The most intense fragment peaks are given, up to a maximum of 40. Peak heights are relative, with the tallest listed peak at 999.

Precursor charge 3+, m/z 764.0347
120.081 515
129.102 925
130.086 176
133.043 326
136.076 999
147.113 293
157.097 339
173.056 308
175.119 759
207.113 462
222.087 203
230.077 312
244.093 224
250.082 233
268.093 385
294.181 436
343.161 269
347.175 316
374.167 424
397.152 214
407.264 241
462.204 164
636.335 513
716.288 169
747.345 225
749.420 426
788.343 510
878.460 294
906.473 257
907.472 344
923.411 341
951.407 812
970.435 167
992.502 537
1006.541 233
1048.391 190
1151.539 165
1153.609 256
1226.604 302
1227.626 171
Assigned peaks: 120.081 immonium F | 129.102 y1-H2O | 130.086 y1-NH3 | 136.076 immonium Y | 147.113 y1 | 173.056 internal DG | 230.077 internal ND | 244.093 internal NE | 294.181 y2 | 343.161 internal LND | 407.264 y3 | 636.335 y5 | 749.420 y6 | 788.343 b8 | 878.460 y7 | 923.411 a9 | 951.407 b9 | 992.502 y8 | 1226.604 y10
Call: KVDTDGN[Deamidated]GYISFNELNDLFK - near certain, 99%
Mods: deamidation on N7; Theoretical neutral mass: 2289.0801 Da; Matched intensity: 58%; Bonds covered: 10 of 19; Taxon: Homo sapiens

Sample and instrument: The sample comes from Homo sapiens. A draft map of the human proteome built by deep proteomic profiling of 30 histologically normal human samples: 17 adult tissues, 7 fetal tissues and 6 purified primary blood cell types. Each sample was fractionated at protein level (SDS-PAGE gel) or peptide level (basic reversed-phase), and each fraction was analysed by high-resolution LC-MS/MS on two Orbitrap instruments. Recorded for this sample: clinical group: histologically normal; time: adult; material: monocytes; extract: basic reversed-phase peptide fractionation; method: basic reversed-phase fractionation, LTQ Orbitrap Elite; fraction: 24. Fragmentation was done with HCD.